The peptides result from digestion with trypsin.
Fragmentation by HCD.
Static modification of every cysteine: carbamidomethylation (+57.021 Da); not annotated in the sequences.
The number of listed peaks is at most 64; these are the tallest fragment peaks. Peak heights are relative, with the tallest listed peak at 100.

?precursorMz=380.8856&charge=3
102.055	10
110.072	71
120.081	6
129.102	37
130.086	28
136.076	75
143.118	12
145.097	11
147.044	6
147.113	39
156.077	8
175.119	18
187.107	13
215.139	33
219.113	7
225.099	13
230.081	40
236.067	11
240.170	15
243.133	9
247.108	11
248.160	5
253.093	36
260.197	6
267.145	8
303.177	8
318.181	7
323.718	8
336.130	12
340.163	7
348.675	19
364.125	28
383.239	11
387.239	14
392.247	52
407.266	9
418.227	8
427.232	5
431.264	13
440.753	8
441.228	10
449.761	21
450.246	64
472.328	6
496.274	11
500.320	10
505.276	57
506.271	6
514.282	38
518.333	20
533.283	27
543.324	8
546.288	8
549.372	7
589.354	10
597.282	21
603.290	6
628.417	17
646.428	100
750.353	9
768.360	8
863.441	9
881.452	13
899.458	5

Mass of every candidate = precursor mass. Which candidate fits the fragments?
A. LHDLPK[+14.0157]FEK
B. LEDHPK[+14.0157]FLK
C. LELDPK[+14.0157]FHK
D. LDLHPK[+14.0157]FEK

Answer B: LEDHPK[+14.0157]FLK.

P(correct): 0.90
Peak assignments: Imm-E at 102.055 | Imm-H at 110.072 | Imm-F at 120.081 | y1-H2O+ at 129.102 | y1-NH3+ at 130.086 | y1+ at 147.113 | a2+ at 215.139 | internal DH-CO at 225.099 | internal PK[+14.0157] at 240.170 | b2+ at 243.133 | internal DH at 253.093 | y2+ at 260.197 | y5++ at 323.718 | internal PK[+14.0157]F at 387.239 | y6++ at 392.247 | y3+ at 407.266 | y7-H2O++ at 440.753 | b7++ at 441.228 | y7++ at 449.761 | internal PK[+14.0157]FL at 500.320 | y8-H2O++ at 505.276 | y8++ at 514.282 | y4+ at 549.372 | y5+ at 646.428 | b7-H2O+ at 863.441 | b7+ at 881.452